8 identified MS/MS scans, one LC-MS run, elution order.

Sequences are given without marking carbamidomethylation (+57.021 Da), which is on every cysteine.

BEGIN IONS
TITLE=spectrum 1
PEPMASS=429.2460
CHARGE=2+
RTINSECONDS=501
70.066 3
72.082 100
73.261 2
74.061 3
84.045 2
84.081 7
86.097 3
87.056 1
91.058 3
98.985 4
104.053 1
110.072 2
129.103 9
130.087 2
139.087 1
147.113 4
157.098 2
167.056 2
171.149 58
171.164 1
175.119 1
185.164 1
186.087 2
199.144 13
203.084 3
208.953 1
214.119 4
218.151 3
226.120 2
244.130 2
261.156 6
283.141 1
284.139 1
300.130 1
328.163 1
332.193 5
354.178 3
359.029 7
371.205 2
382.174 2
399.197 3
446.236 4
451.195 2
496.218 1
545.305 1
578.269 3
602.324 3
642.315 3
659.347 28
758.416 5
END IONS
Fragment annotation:
147.113,y1
261.156,y2
332.193,y3
446.236,y4
545.305,y5
602.324,y6
659.347,y7
758.416,y8
199.144,b2
129.103,y1-H2O
130.087,y1-NH3
244.130,y2-NH3
642.315,y7-NH3
171.149,a2
157.098,internal VG
186.087,internal NA
214.119,internal VN
300.130,internal NAN
328.163,internal GGVN
399.197,internal VNAN
72.082,Imm-V
84.081,Imm-K-NH3
87.056,Imm-N
Peptide call: VVGGVNANK
Estimated confidence: 0.99
Modified residues: none; Calculated mass: 856.4767 Da

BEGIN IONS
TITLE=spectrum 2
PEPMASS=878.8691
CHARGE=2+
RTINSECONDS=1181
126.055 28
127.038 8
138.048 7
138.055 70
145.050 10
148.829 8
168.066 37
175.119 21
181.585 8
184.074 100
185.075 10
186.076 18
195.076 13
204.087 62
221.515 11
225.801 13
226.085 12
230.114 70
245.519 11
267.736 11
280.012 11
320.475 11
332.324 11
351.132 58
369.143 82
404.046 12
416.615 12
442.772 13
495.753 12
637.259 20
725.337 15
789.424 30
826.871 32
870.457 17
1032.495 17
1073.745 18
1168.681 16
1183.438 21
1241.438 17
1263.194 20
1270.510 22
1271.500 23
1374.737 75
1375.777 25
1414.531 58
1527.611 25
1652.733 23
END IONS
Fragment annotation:
175.119,y1
637.259,y5
1183.438,y10
1270.510,y11
1414.531,y13
1527.611,y14
230.114,b2
Peptide call: TQLGSSSSDEQSMEDR
Estimated confidence: 0.90
Modified residues: none; Calculated mass: 1755.7217 Da

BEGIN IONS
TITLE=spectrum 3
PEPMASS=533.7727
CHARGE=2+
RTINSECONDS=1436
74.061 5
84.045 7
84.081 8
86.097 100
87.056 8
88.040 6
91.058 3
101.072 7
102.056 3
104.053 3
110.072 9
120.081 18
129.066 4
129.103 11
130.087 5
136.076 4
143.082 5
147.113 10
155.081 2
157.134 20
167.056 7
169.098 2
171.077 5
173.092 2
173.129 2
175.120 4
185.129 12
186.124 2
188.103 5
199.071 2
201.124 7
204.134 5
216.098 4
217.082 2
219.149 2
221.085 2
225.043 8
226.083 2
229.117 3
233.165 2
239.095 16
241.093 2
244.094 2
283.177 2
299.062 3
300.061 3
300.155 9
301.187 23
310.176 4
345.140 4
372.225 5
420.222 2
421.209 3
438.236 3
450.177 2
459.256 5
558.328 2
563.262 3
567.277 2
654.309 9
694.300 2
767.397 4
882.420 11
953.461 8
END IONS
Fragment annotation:
147.113,y1
310.176,y2
438.236,y3
567.277,y4
654.309,y5
767.397,y6
882.420,y7
953.461,y8
185.129,b2
300.155,b3
129.103,y1-H2O
130.087,y1-NH3
420.222,y3-H2O
421.209,y3-NH3
157.134,a2
173.129,internal IS-CO
199.071,internal SE-H2O
201.124,internal IS
217.082,internal SE
229.117,internal DI
345.140,internal SEQ
84.045,Imm-E-H2O
84.081,Imm-K-NH3
86.097,Imm-L/I
88.040,Imm-D
101.072,Imm-Q
102.056,Imm-E
136.076,Imm-Y
Peptide call: IADISEQYK
Estimated confidence: 0.90
Modified residues: none; Calculated mass: 1065.5342 Da

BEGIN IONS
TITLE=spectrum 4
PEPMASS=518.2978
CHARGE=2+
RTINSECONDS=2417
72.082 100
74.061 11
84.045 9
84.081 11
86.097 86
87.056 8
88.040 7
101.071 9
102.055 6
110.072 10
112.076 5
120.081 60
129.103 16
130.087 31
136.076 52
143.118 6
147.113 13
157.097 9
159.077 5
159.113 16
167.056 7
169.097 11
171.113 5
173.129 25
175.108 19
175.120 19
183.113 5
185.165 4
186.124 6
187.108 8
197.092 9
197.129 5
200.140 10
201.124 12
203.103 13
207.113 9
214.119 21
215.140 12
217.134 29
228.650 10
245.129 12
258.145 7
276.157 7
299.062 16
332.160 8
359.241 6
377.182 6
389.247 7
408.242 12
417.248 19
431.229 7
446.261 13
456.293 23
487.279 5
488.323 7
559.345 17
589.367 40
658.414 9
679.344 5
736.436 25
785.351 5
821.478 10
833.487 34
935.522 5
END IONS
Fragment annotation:
175.120,y1
389.247,y3
488.323,y4
589.367,y5
736.436,y6
833.487,y7
417.248,y7++
203.103,b2
408.242,y7-H2O++
74.061,a1
175.108,a2
173.129,internal TV-CO
183.113,internal TV-H2O
197.129,internal TI-H2O
201.124,internal TV
215.140,internal TI
217.134,internal PF-CO
245.129,internal PF
72.082,Imm-V
86.097,Imm-L/I
120.081,Imm-F
Peptide call: TTPFTVTIR
Estimated confidence: 0.95
Modified residues: none; Calculated mass: 1034.5760 Da
Another precursor seems to contribute: VNYVLGLEK [z=2] - y1 147.113, b2 214.119, y2 276.157, b3 377.182, y4 446.261, y5 559.345, y6 658.414, y7 821.478, y8 935.522

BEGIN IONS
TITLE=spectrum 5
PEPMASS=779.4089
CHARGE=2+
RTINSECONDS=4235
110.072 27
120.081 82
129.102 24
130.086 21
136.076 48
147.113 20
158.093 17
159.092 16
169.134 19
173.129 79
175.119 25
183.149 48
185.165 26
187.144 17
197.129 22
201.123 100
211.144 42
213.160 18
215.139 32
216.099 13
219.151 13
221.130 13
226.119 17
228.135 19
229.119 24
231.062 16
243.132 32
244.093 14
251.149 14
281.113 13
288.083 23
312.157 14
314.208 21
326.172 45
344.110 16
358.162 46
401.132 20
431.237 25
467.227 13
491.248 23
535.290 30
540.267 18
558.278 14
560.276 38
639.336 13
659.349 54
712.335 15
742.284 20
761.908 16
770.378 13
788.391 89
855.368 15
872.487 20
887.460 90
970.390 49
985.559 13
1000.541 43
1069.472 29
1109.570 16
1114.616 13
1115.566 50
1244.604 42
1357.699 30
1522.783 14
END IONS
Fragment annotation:
175.119,y1
431.237,y3
560.276,y4
659.349,y5
788.391,y6
887.460,y7
1000.541,y8
1115.566,y9
1244.604,y10
1357.699,y11
201.123,b2
314.208,b3
558.278,b5
158.093,y1-NH3
770.378,y6-H2O
540.267,b5-H2O
1109.570,b10-H2O
173.129,a2
185.165,internal LV-CO
213.160,internal LV
215.139,internal LE-CO
229.119,internal DL
243.132,internal LE
358.162,internal LED
Peptide call: SILEDLVEVEQQR
Estimated confidence: 0.99
Modified residues: none; Calculated mass: 1556.8046 Da

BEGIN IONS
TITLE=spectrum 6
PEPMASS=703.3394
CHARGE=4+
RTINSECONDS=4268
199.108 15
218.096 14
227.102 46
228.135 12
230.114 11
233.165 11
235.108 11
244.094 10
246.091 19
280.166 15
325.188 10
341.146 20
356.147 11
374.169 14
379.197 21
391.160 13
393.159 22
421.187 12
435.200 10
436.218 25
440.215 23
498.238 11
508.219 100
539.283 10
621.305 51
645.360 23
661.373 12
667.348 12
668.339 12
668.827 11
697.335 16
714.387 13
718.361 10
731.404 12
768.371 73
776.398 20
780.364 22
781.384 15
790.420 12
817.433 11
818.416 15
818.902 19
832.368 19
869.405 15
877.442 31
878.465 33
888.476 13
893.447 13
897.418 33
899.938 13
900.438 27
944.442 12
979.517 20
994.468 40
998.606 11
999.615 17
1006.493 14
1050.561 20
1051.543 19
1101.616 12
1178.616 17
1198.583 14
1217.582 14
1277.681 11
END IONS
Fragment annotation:
421.187,y3
508.219,y4
621.305,y5
768.371,y6
897.418,y7
994.468,y8
325.188,b3
379.197,b4-NH3
436.218,b5-NH3
697.335,b7-H2O
1198.583,b12-H2O
668.827,b13-NH3++
718.361,b14-NH3++
818.902,b16-NH3++
899.938,b17-H2O++
228.135,internal VAG
374.169,internal PEF
391.160,internal AGFD
900.438,b17-H2O++ isotope
Peptide call: QPVAGFDASPVFHVSNYPEFISMDR
Estimated confidence: 0.90
Modified residues: none; Calculated mass: 2809.3170 Da

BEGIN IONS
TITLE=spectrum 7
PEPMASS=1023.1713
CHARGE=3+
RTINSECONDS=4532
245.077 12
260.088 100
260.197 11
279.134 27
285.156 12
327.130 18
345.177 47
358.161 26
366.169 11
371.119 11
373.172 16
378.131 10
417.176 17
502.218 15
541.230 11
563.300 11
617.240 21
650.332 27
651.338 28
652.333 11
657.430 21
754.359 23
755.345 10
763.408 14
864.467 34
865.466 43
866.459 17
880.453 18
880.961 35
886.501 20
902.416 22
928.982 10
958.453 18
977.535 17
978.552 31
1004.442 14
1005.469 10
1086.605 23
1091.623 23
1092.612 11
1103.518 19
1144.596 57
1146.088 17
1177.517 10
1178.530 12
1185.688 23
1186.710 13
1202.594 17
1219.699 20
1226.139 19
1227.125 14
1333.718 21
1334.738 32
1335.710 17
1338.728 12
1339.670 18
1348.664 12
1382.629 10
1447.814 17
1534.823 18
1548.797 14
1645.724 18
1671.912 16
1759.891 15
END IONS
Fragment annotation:
260.197,y2
657.430,y6
886.501,y8
1086.605,y10
1185.688,y11
1447.814,y13
1671.912,y15
1144.596,y21++
1226.139,y22++
260.088,b3
373.172,b4
502.218,b5
617.240,b6
1339.670,y24-NH3++
345.177,a4
285.156,internal GNL
358.161,internal DIE
417.176,internal PGFD
Peptide call: SGDIEDYPGFDSLHSYVVTVNDGNLIIK
Estimated confidence: 0.90
Modified residues: none; Calculated mass: 3066.4822 Da

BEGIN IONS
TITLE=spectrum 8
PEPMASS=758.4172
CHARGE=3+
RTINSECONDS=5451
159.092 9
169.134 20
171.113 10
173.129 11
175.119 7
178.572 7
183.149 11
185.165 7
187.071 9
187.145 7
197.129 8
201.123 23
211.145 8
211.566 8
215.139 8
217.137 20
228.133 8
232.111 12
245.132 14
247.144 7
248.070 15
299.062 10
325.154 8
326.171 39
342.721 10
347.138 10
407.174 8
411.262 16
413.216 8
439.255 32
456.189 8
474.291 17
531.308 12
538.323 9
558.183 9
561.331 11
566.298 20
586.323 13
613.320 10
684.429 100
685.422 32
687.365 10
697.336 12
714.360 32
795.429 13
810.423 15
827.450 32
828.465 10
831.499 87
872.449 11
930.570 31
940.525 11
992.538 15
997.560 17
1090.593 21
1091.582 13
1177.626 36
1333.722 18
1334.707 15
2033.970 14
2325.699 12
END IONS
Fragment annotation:
474.291,y4
684.429,y6
342.721,y6++
831.499,y7
930.570,y8
1090.593,y9
1177.626,y10
1333.722,y12
245.132,b2
714.360,b8
827.450,b9
940.525,b10
997.560,b11
456.189,b5-NH3
697.336,b8-NH3
810.423,b9-NH3
217.137,a2
171.113,internal GL
183.149,internal PI-CO
211.145,internal PI
228.133,internal GGL
247.144,internal VF
248.070,internal SC
326.171,internal PID
347.138,internal VSC
407.174,internal CVF
439.255,internal PIDL
538.323,internal PIDLV
Peptide call: IMNGGLAGIIGVSCVFPIDLVK
Estimated confidence: 0.99
Modified residues: only the fixed ones; Calculated mass: 2272.2323 Da

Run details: Digestion was done with trypsin. The fragments were produced by HCD.